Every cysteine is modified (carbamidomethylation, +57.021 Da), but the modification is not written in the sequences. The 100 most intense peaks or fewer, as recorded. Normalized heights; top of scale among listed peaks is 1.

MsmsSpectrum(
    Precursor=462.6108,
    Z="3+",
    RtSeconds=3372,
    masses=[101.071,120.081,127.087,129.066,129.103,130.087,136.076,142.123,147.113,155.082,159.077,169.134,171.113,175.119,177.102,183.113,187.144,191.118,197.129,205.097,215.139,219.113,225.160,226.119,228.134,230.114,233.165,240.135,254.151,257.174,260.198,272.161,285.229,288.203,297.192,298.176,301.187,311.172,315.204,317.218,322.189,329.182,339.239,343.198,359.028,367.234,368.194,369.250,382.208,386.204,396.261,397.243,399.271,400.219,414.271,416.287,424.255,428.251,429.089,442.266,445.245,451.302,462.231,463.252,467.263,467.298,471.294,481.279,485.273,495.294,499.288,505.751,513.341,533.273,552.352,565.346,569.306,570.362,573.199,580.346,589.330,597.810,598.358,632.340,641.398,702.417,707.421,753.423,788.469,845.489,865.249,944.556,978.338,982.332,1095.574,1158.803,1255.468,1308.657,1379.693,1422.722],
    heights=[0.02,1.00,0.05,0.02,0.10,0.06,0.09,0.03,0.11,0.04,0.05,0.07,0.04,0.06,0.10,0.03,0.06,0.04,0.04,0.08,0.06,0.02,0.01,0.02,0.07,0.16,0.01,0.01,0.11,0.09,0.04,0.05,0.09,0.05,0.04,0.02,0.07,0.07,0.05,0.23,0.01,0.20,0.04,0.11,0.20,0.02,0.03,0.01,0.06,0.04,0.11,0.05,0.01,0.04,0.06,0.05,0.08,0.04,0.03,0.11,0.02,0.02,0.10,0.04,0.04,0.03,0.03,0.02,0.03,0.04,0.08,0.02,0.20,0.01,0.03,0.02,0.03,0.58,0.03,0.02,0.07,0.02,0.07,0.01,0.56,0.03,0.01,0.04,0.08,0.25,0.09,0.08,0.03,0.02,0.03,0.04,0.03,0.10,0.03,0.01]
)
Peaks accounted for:
y1 +K: 147.113
y2 +L: 260.198
y3 +G: 317.218
y4 +V: 416.287
y5 +P: 513.341
y5 2+: 257.174
y6 +G: 570.362
y7 +A: 641.398
y8 +F: 788.469
y9 +G: 845.489
y10 +V: 944.556
b2 +IT: 215.139
b3 +G: 272.161
b4 +A: 343.198
b5 +V: 442.266
b7 +VG: 598.358
y1-H2O: 129.103
y1-NH3: 130.087
b2-H2O: 197.129
b3-H2O: 254.151
b5-H2O: 424.255
b7-H2O: 580.346
a2: 187.144
a4: 315.204
a5: 414.271
internal GA-CO: 101.071
internal GP-CO: 127.087
internal GA: 129.066
internal GP: 155.082
internal TG: 159.077
internal AV: 171.113
internal GF-CO: 177.102
internal FA-CO: 191.118
internal GF: 205.097
internal FA: 219.113
internal AGP: 226.119
internal GAV: 228.134
internal TGA: 230.114
internal GPVG: 311.172
internal TGAV: 329.182
internal PVGL: 367.234
Imm-F: 120.081
Candidate sequences: {"ITGAVVGFAGPVGLK": "high"}
Theoretical neutral mass: 1384.8078 Da
Precursor mass error: +2.0 ppm
Matched intensity: 68%
Bonds covered: 13 of 14
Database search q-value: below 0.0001
Residues whose order the peaks leave open: I1-T2

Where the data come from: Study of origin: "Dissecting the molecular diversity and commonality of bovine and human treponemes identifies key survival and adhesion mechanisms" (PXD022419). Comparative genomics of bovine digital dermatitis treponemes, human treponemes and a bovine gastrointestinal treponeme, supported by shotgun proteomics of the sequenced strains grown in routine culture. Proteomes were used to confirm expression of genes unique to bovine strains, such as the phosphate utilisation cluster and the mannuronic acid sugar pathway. The proteins had been digested by trypsin. Mass spectrometer used: Q Exactive.